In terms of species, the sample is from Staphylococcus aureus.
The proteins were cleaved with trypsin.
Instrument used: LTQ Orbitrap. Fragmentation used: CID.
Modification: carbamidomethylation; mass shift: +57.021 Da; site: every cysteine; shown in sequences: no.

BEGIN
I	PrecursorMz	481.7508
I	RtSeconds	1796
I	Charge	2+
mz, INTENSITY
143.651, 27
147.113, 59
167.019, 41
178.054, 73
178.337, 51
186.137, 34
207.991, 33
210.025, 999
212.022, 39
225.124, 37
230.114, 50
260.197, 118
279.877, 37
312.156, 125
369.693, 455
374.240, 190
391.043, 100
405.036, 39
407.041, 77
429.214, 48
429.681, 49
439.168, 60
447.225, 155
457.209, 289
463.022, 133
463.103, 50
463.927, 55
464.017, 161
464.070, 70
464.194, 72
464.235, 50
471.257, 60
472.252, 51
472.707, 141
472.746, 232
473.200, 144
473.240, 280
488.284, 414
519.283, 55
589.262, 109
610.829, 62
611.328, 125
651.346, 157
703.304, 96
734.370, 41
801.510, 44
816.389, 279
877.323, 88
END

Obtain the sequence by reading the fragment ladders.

With a charge of 2+, the precursor at m/z 481.7508 amounts to 961.487 Da as a neutral molecule.

Series: y; read from: C-terminus; start: water plus a proton (19.018):
y1 147.113: +128.095 = K
y2 260.197: +113.084 = L/I
y3 374.240: +114.043 = N
y4 488.284: +114.044 = N
y5 651.346: +163.062 = Y
Final y -> MH+: 311.15 = unidentified residues

b ions: N-terminus first, starting mass one proton (1.007):
b? 225.124: +224.117 = unidentified residues
b? 312.156: +87.032 = S
b? 589.262: +277.106 = a gap, perhaps N + Y
b? 703.304: +114.042 = N
b? 816.389: +113.085 = L/I
Mass difference, last b ion to MH+ minus H2O: 128.09 = K

What the steps support is <224.117>SYNNLK; they leave the rest open. I and L are not distinguished.

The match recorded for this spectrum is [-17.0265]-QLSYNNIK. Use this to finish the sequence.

224.117 = [-17.0265]-QL (calculated 224.116)
Whole peptide: calculated 961.487 Da, measured 961.487.

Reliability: confident, 99%
Annotation: 147.113 -> y1 | 225.124 -> b2 | 260.197 -> y2 | 312.156 -> b3 | 369.693 -> y6++ | 374.240 -> y3 | 457.209 -> b4-H2O | 471.257 -> y4-NH3 | 472.746 -> prec-H2O++ | 473.240 -> prec-NH3++ | 488.284 -> y4 | 589.262 -> b5 | 651.346 -> y5 | 703.304 -> b6 | 816.389 -> b7